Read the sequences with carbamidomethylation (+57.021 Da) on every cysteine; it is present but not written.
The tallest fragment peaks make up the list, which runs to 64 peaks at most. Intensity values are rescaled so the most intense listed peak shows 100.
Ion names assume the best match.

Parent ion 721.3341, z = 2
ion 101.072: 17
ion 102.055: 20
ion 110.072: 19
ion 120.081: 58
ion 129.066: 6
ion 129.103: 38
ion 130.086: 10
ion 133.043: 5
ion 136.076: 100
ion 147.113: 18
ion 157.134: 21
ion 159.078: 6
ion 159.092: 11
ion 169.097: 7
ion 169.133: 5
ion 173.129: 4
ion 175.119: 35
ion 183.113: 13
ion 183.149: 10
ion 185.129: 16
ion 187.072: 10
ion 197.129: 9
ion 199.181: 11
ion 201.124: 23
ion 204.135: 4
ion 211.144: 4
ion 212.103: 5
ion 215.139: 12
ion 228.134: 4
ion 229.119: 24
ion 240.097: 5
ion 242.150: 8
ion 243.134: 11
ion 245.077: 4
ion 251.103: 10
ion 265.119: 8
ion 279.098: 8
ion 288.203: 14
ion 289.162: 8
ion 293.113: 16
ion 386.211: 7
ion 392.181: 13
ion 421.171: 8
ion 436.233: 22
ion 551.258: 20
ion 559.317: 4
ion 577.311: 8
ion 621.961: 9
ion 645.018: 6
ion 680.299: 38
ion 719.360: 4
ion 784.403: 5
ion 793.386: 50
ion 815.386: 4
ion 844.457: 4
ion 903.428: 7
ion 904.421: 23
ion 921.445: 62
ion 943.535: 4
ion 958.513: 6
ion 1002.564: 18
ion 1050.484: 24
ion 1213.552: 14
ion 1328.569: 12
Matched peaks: 101.072: immonium Q; 102.055: immonium E; 120.081: immonium F; 136.076: immonium Y; 175.119: y1; 201.124: a2; 215.139: internal LE-CO; 229.119: b2; 242.150: internal QL; 243.134: internal LE; 245.077: internal ED; 251.103: internal DY-CO; 265.119: internal YE-CO; 279.098: internal DY; 289.162: y2; 293.113: internal YE; 392.181: b3; 421.171: internal YEQ; 436.233: y3; 551.258: y4; 680.299: y5; 793.386: y6; 903.428: y7-H2O; 904.421: y7-NH3; 921.445: y7; 1050.484: y8; 1213.552: y9; 1328.569: y10
Peptide: IDYEQLEDFNR
Confidence: 0.99
PTMs: none
Molecular formula: C63H92N16O23
Intensity explained: 66%
Bond coverage: 10 of 10
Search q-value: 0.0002
Observed mass: 1440.654 Da
Residues whose order the peaks leave open: none

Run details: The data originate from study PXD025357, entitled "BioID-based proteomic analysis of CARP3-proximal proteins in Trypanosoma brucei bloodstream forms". The sample was sourced from Trypanosoma brucei. Sample details: material: cells; time: bloodstream form. Peptides were generated by digestion with trypsin. Acquisition was done on Q Exactive. Note that fragments of known charge are reported as if singly charged.